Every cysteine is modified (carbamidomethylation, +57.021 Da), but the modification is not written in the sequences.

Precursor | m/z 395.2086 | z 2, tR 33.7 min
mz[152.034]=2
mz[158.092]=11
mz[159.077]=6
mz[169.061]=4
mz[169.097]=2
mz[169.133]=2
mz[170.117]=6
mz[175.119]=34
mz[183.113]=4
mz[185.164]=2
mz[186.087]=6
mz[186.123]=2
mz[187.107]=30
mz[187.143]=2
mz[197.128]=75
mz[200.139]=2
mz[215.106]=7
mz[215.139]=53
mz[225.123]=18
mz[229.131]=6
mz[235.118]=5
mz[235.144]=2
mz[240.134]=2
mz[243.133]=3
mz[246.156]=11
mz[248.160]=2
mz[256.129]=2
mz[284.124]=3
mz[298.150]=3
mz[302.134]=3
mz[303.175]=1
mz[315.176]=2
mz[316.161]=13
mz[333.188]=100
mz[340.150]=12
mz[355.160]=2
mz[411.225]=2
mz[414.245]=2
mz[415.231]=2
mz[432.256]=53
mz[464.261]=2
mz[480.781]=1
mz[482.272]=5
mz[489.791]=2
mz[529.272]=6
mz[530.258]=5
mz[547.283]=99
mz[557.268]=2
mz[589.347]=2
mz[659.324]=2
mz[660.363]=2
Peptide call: EIDVSAR - 65% / ELDVSAR - 35%
Precursor neutral mass: 788.403 Da
Assignments (first sequence):
175.119	y1
246.156	y2
333.188	y3
432.256	y4
547.283	y5
660.363	y6
243.133	b2
158.092	y1-NH3
229.131	y2-NH3
315.176	y3-H2O
316.161	y3-NH3
414.245	y4-H2O
415.231	y4-NH3
529.272	y5-H2O
530.258	y5-NH3
225.123	b2-H2O
340.150	b3-H2O
215.139	a2
159.077	int SA
169.097	int VS-H2O
187.107	int VS
284.124	int DVS-H2O
302.134	int DVS

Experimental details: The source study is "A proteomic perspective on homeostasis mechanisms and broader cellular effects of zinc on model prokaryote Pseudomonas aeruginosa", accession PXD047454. Organism(s): Pseudomonas aeruginosa PAO1. Experimental condition: material: cells; medium: M9 minimal medium; time: 16 h (mid-log phase). Proteolysis: trypsin. Measured on Q Exactive.